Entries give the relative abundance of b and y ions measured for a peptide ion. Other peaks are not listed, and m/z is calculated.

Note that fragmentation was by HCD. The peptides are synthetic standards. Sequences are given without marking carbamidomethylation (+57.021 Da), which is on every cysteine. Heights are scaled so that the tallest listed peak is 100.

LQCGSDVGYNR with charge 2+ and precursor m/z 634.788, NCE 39
175.119 → 32 [y1]
242.150 → 43 [b2]
289.162 → 8 [y2]
402.181 → 4 [b3]
452.225 → 6 [y3]
509.247 → 50 [y4]
608.315 → 81 [y5]
723.342 → 18 [y6]
810.374 → 15 [y7]
867.396 → 53 [y8]
1027.426 → 100 [y9]

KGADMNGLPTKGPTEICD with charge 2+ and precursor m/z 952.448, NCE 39
134.045 → 9 [y1]
186.124 → 18 [b2]
257.161 → 31 [b3]
294.075 → 97 [y2]
372.188 → 63 [b4]
407.159 → 14 [y3]
503.228 → 24 [b5]
617.271 → 20 [b6]
674.293 → 26 [b7]
734.303 → 12 [y6]
787.377 → 100 [b8]
791.324 → 16 [y7]
884.429 → 4 [b9]
919.419 → 19 [y8]
985.477 → 14 [b10]
1020.467 → 6 [y9]
1117.519 → 22 [y10]

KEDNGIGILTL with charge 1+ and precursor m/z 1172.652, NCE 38
258.145 → 48 [b2]
373.172 → 100 [b3]
544.236 → 40 [b5]
714.342 → 80 [b7]
827.426 → 60 [b8]

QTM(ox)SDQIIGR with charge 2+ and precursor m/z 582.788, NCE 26
175.119 → 9 [y1]
230.114 → 16 [b2]
232.140 → 100 [y2]
345.224 → 64 [y3]
377.149 → 5 [b3]
458.309 → 29 [y4]
468.234 → 15 [y8²⁺]
518.758 → 12 [y9²⁺]
579.208 → 7 [b5]
586.367 → 36 [y5]
701.394 → 23 [y6]
788.426 → 71 [y7]
933.435 → 5 [b8]
935.461 → 40 [y8]
1036.509 → 6 [y9]

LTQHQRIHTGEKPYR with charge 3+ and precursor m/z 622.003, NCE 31
175.119 → 19 [y1]
215.139 → 15 [b2]
382.712 → 20 [b6²⁺]
425.725 → 12 [y7²⁺]
435.235 → 15 [y3]
480.257 → 7 [b4]
507.783 → 29 [b8²⁺]
558.307 → 12 [b9²⁺]
563.330 → 26 [y4]
608.315 → 6 [b5]
628.847 → 22 [y10²⁺]
651.339 → 12 [b11²⁺]
692.373 → 6 [y5]
692.876 → 56 [y11²⁺]
715.387 → 9 [b12²⁺]
749.394 → 30 [y6]
761.405 → 100 [y12²⁺]
764.416 → 7 [b6]
825.435 → 67 [y13²⁺]
845.445 → 13 [b14²⁺]
850.442 → 38 [y7]
875.958 → 20 [y14²⁺]
877.500 → 11 [b7]
987.501 → 7 [y8]
1014.559 → 9 [b8]

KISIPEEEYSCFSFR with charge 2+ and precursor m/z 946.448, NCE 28
175.119 → 14 [y1]
242.186 → 15 [b2]
329.218 → 10 [b3]
442.302 → 72 [b4]
556.288 → 7 [y4]
725.801 → 45 [y11²⁺]
797.440 → 5 [b7]
803.350 → 8 [y6]
926.483 → 9 [b8]
966.414 → 13 [y7]
1095.456 → 12 [y8]
1224.499 → 6 [y9]
1353.542 → 7 [y10]
1450.594 → 100 [y11]

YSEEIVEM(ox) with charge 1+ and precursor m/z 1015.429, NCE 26
166.053 → 25 [y1]
251.103 → 6 [b2]
295.096 → 38 [y2]
380.145 → 11 [b3]
394.164 → 61 [y3]
507.248 → 26 [y4]
509.188 → 100 [b4]
622.272 → 99 [b5]
636.291 → 8 [y5]
721.340 → 63 [b6]
765.333 → 4 [y6]
850.383 → 27 [b7]
852.366 → 1 [y7]

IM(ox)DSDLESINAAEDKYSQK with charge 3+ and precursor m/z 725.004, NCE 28
147.113 → 7 [y1]
261.127 → 26 [b2]
275.171 → 3 [y2]
327.184 → 4 [y5²⁺]
362.203 → 11 [y3]
376.154 → 12 [b3]
463.186 → 4 [b4]
484.738 → 7 [y8²⁺]
520.256 → 4 [y9²⁺]
525.267 → 8 [y4]
577.278 → 11 [y10²⁺]
578.213 → 9 [b5]
633.820 → 6 [y11²⁺]
653.362 → 9 [y5]
677.336 → 20 [y12²⁺]
691.297 → 7 [b6]
741.857 → 17 [y13²⁺]
768.389 → 9 [y6]
798.399 → 16 [y14²⁺]
820.339 → 6 [b7]
855.913 → 14 [y15²⁺]
897.431 → 14 [y7]
899.429 → 25 [y16²⁺]
907.371 → 9 [b8]
956.942 → 100 [y17²⁺]
968.468 → 19 [y8]
1030.460 → 33 [y18²⁺]
1039.505 → 13 [y9]
1153.548 → 22 [y10]
1266.632 → 2 [y11]
1353.664 → 6 [y12]
1482.707 → 1 [y13]

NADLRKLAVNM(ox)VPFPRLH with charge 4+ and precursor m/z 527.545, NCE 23
156.077 → 21 [y1]
186.087 → 15 [b2]
261.661 → 8 [y4²⁺]
301.114 → 4 [b3]
365.880 → 4 [b10³⁺]
383.722 → 38 [y6²⁺]
406.243 → 8 [b7²⁺]
409.222 → 11 [y10³⁺]
414.198 → 3 [b4]
414.892 → 73 [b11³⁺]
432.901 → 7 [y11³⁺]
433.256 → 7 [y7²⁺]
441.761 → 3 [b8²⁺]
447.915 → 15 [b12³⁺]
470.596 → 5 [y12³⁺]
480.266 → 5 [b13³⁺]
506.773 → 5 [y8²⁺]
522.315 → 60 [y4]
529.289 → 5 [b14³⁺]
548.317 → 28 [b10²⁺]
563.795 → 8 [y9²⁺]
565.328 → 5 [y14³⁺]
603.022 → 13 [y15³⁺]
613.329 → 21 [y10²⁺]
613.673 → 3 [b16³⁺]
621.835 → 74 [b11²⁺]
641.365 → 44 [y16³⁺]
648.848 → 16 [y11²⁺]
651.368 → 17 [b17³⁺]
665.044 → 13 [y17³⁺]
669.383 → 9 [y5]
671.369 → 45 [b12²⁺]
698.394 → 5 [b6]
705.390 → 3 [y12²⁺]
766.436 → 100 [y6]

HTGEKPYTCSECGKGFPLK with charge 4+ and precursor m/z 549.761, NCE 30
147.113 → 38 [y1]
239.114 → 89 [b2]
260.197 → 4 [y2]
296.135 → 1 [b3]
325.666 → 1 [b6²⁺]
357.250 → 14 [y3]
373.732 → 2 [y7²⁺]
453.747 → 10 [y8²⁺]
457.722 → 2 [b8²⁺]
504.318 → 2 [y4]
516.239 → 2 [y13³⁺]
518.268 → 11 [y9²⁺]
537.737 → 2 [b9²⁺]
561.340 → 16 [y5]
561.784 → 4 [y10²⁺]
564.908 → 3 [b15³⁺]
581.253 → 2 [b10²⁺]
613.931 → 14 [b16³⁺]
641.800 → 16 [y11²⁺]
645.775 → 5 [b11²⁺]
646.282 → 9 [b17³⁺]
653.310 → 100 [y17³⁺]
683.977 → 9 [b18³⁺]
746.456 → 6 [y7]
754.301 → 2 [b13²⁺]
920.393 → 2 [b16²⁺]

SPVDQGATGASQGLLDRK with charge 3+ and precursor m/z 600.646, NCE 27
147.113 → 6 [y1]
185.092 → 25 [b2]
284.160 → 16 [b3]
303.214 → 15 [y2]
351.219 → 5 [y6²⁺]
399.187 → 14 [b4]
418.241 → 5 [y3]
458.764 → 7 [y8²⁺]
494.283 → 4 [y9²⁺]
522.793 → 5 [y10²⁺]
527.246 → 7 [b5]
531.325 → 10 [y4]
573.317 → 10 [y11²⁺]
584.267 → 3 [b6]
608.836 → 5 [y12²⁺]
637.347 → 50 [y13²⁺]
644.409 → 4 [y5]
758.889 → 100 [y15²⁺]
808.424 → 50 [y16²⁺]
813.374 → 5 [b9]
829.489 → 3 [y7]
856.950 → 4 [y17²⁺]
884.411 → 5 [b10]
916.521 → 8 [y8]
1044.580 → 4 [y10]